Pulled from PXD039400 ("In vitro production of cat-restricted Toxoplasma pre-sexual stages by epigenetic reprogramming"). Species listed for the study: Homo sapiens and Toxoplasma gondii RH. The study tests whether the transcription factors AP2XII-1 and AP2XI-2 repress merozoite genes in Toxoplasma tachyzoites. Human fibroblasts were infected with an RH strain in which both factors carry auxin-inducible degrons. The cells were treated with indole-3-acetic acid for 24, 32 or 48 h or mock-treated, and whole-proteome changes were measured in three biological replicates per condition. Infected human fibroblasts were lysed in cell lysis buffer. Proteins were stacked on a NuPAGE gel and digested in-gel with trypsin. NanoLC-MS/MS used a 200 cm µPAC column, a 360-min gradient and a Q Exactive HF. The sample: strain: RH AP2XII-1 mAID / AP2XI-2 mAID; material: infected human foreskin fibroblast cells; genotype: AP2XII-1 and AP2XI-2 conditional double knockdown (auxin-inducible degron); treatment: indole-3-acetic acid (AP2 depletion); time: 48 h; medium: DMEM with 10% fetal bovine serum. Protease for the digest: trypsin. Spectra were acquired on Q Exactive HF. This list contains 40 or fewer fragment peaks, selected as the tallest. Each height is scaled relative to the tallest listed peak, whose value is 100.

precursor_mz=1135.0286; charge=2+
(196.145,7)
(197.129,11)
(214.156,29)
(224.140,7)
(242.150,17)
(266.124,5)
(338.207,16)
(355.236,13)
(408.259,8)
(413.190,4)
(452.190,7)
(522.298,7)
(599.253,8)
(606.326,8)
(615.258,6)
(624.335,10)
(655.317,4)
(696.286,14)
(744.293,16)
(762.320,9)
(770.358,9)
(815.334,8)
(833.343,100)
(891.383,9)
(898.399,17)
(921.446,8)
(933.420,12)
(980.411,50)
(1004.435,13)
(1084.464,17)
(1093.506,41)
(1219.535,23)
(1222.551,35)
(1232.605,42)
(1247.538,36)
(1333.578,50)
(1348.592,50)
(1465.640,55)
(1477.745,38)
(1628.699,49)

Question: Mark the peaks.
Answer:
- 696.286: y_6
- 833.343: y_7 +H
- 980.411: y_8 +F
- 1093.506: y_9 +L
- 1222.551: y_10 +E
- 1465.640: y_12 +DQ
- 1628.699: y_13 +Y
- 242.150: b_2 +QI
- 355.236: b_3 +I
- 815.334: y_7-H2O
- 1333.578: y_11-NH3
- 224.140: b_2-H2O
- 338.207: b_3-NH3
- 408.259: b_4-H2O
- 522.298: b_5-H2O
- 624.335: b_6-NH3
- 214.156: a_2
- 266.124: int(HQ)
- 452.190: int(HQGE)

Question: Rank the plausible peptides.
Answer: {"QIIANTYDQELFHQGEYEA": "99%"}

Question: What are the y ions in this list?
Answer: y6, y7, y8, y9, y10, y12 and y13.